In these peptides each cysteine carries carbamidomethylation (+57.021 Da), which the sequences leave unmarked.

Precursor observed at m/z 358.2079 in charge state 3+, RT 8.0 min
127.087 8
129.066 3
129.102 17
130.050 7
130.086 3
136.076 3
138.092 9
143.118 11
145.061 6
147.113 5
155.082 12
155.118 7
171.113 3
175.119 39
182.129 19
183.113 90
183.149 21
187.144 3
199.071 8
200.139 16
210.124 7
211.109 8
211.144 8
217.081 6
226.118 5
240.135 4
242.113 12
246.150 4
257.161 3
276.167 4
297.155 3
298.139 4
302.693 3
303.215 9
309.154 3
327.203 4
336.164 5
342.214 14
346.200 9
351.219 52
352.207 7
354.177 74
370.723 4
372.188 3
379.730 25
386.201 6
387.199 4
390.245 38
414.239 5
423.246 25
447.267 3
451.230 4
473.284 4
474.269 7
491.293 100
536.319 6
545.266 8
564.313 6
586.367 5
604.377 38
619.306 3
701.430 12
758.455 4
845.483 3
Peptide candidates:
* QVSGPLTSKR: 0.99
Modified residues: none
Error: -1.7 ppm
Intensity explained: 69%
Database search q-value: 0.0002
Protein: Sex hormone-binding globulin (SHBG, P04278)
Position in protein: 155-164
Residues whose order the peaks leave open: Q1-V2
Peak labels: int(GP-CO) at 127.09, int(SG) at 145.06, int(GP) at 155.08, y1 at 175.12, int(PL-CO) at 183.15, a2 at 200.14, b2-H2O at 210.12, b2-NH3 at 211.11, int(PL) at 211.14, int(SGP) at 242.11, y4^2 at 246.15, b3-H2O at 297.16, b3-NH3 at 298.14, y5^2 at 302.69, y2 at 303.22, y6-H2O^2 at 342.21, y6^2 at 351.22, prec-H2O^3 at 352.21, b4-H2O at 354.18, y7-H2O^2 at 370.72, b4 at 372.19, y7^2 at 379.73, y3 at 390.25, y8-H2O^2 at 414.24, y8^2 at 423.25, b5-H2O at 451.23, y4-H2O at 473.28, y4-NH3 at 474.27, y4 at 491.29, b6-H2O at 564.31, y5-H2O at 586.37, y5 at 604.38, y6 at 701.43, y7 at 758.46, y8 at 845.48

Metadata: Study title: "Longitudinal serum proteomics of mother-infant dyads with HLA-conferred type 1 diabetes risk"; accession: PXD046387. Species of origin: Homo sapiens. Recorded for this sample: material: serum; clinical group: HLA-conferred type 1 diabetes risk; time: time of delivery. Enzyme: trypsin. Run on Q Exactive HF, fragmented with HCD.